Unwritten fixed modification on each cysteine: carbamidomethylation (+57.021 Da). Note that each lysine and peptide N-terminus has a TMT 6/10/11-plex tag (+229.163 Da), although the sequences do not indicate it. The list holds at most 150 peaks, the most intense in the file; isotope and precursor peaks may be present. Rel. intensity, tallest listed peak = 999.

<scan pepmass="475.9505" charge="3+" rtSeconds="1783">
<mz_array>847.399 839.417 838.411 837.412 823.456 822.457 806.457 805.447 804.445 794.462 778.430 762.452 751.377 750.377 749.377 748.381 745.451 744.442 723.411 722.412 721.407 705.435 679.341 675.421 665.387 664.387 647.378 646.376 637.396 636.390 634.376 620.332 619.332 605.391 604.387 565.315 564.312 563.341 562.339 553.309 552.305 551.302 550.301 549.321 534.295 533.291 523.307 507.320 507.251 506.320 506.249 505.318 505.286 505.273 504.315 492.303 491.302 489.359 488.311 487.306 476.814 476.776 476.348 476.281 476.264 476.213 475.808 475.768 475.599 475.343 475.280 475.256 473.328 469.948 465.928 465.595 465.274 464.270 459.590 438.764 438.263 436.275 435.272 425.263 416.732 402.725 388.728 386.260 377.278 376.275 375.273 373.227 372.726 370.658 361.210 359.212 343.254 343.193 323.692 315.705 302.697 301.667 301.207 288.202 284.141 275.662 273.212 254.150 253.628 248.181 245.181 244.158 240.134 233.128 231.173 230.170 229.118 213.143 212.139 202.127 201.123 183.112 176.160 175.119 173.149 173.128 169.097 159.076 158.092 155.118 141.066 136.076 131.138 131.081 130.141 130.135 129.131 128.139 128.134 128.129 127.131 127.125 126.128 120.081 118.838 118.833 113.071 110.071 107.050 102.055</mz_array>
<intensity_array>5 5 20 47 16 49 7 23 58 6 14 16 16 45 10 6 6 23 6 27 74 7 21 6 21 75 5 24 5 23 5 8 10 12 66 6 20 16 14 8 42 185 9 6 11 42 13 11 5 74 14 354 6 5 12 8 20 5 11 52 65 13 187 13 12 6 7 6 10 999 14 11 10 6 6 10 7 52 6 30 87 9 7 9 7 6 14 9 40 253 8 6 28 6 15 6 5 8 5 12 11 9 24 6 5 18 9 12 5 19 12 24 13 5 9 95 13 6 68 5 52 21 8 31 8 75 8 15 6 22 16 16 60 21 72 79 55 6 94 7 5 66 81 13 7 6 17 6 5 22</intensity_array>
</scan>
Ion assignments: 376.275 [y1], 505.318 [y2], 604.387 [y3], 302.697 [y3²⁺], 705.435 [y4], 762.452 [y5], 301.207 [b1], 464.270 [b2], 551.302 [b3], 664.387 [b4], 721.407 [b5], 822.457 [b6], 487.306 [y2-H2O], 244.158 [y2-H2O²⁺], 744.442 [y5-H2O], 372.726 [y5-H2O²⁺], 533.291 [b3-H2O], 646.376 [b4-H2O], 804.445 [b6-H2O], 273.212 [a1], 436.275 [a2], 523.307 [a3], 636.390 [a4], 794.462 [a6], 469.948 [precursor-H2O³⁺], 131.081 [internal GT-CO], 141.066 [internal GT-H2O], 159.076 [internal GT], 173.128 [internal SI-CO], 183.112 [internal SI-H2O], 201.123 [internal SI], 229.118 [internal VE], 102.055 [imm(E)], 136.076 [imm(Y)], 230.170 [whole tag], 126.128 [reporter ion], 127.125 [reporter ion], 127.131 [reporter ion], 128.129 [reporter ion], 128.134 [reporter ion], 128.139 [reporter ion], 129.131 [reporter ion], 130.135 [reporter ion], 130.141 [reporter ion], 131.138 [reporter ion], 202.127 [internal SI 13C], 231.173 [whole tag 13C], 373.227 [y5-H2O²⁺ 13C], 377.278 [y1 13C], 465.274 [b2 13C], 488.311 [y2-H2O 13C], 506.320 [y2 13C], 507.320 [y2 13C2], 534.295 [b3-H2O 13C], 552.305 [b3 13C], 553.309 [b3 13C2], 605.391 [y3 13C], 637.396 [a4 13C], 647.378 [b4-H2O 13C], 665.387 [b4 13C], 722.412 [b5 13C], 723.411 [b5 13C2], 745.451 [y5-H2O 13C], 805.447 [b6-H2O 13C], 806.457 [b6-H2O 13C2], 823.456 [b6 13C]
Interpretation: AYSIGTVEK
Confidence: near certain
Bonds covered: 8 of 8
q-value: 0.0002
Source protein: Phosphoribosylformylglycinamidine cyclo-ligase (purM, A0A6P1ZDC3)
Residues: 328-336
Neutral mass: 1424.830 Da

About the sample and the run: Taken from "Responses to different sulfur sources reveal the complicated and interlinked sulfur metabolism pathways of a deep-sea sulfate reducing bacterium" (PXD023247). The sample comes from Oceanidesulfovibrio marinus. Conditions of this sample: run type: fraction series; strain: CS1; material: cells. Digestion protease: trypsin. Peptides were fragmented with HCD and the spectra were recorded on Q Exactive Plus.